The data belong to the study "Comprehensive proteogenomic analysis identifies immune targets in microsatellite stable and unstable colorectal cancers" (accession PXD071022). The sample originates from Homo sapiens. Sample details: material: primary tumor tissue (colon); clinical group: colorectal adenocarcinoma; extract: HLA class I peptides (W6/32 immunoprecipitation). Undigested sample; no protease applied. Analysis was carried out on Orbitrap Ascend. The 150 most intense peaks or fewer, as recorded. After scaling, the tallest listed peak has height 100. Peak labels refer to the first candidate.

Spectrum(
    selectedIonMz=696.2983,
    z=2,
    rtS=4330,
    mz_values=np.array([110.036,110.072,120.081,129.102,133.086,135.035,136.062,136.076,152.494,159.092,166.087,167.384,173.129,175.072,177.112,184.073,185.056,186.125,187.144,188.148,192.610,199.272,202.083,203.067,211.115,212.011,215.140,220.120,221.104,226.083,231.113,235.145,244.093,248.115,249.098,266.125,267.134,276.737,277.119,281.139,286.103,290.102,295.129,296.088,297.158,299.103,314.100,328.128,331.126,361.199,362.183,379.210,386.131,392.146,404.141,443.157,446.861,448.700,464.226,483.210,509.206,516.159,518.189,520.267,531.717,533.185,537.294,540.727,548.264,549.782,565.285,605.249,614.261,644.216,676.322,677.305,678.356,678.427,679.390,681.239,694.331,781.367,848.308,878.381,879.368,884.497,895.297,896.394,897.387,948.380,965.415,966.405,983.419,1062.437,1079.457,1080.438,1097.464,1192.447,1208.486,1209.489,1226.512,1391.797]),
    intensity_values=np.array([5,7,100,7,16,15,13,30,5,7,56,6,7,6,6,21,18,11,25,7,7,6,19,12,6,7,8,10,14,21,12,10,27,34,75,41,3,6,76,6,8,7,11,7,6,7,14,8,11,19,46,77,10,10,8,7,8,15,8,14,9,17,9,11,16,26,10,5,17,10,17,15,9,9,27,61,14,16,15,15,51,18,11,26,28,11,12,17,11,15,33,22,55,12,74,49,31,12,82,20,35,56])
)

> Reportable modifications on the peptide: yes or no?
None to report.

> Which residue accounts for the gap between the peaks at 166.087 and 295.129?
The two peaks differ by 129.042; this matches glutamate (E), residue mass 129.043.

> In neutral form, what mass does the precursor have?
First m/z − 1.00728, then × 2: 1390.582 Da.

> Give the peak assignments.
imm(F)	120.081
b10-H2O	1208.486
b3	379.210
y2-H2O	277.119
b2-NH3	249.098
b9-H2O	1079.457
b5-NH3	677.305
y1	166.087
b8	983.419
b5	694.331
b9-NH3	1080.438
b3-NH3	362.183
b2	266.125
b10	1226.512
b2-H2O	248.115
b8-H2O	965.415
b9	1097.464
b7-NH3	879.368
b5-H2O	676.322
int NE	244.093
b7-H2O	878.381
b8-NH3	966.405
int NE-H2O	226.083
int SN-H2O	184.073
b10-H2O iso1	1209.489
b3-H2O	361.199
int SN	202.083
int SD-H2O	185.056
b6	781.367
b7	896.394
b4	565.285
b4-NH3	548.264
b10-NH3 2+	605.249
y6-NH3	681.239
b7 2+	448.700
b8-H2O 2+	483.210
int SD	203.067
int SNE	331.126
y2	295.129
a4	537.294
y3-NH3	392.146
int WESD	518.189
int SDSN	404.141
imm(W)	159.092
imm(H)	110.072
int SD-CO	175.072
b9-NH3 2+	540.727

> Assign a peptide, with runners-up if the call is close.
QHIWESDSNEF
Confidence: 0.99

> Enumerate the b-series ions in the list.
b2, b3, b4, b5, b6, b7, b8, b9 and b10.

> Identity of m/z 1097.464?
What appears at m/z 1097.464 is b9, namely the first 9 residues (QHIWESDSN), charge 1+.

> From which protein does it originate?
Endoplasmin (HSP90B1, P14625), residues 220 to 230.

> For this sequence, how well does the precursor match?
The calculated m/z comes out at 696.2968, for an error of +2.2 ppm.